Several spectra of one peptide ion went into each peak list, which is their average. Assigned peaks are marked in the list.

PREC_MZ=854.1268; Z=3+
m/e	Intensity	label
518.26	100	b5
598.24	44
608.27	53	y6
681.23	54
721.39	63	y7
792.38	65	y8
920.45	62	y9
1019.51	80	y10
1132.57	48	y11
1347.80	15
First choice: YLAVAVPDEGAQTLLVQAIEAFGGK (90%)
Modifications: none; Chemical formula: C117H186N28O36; Calculated mass: 2559.3585 Da; Protein match: Eukaryotic translation initiation factor 5 (EIF5, P55876); Taxon: Zea mays; Order taken from the database: Y1-A5, V6-L14, E20-K25

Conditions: The sample comes from Zea mays. Fragmentation was carried out by HCD. Fragments were measured at unit resolution, so match them within 0.5 m/z.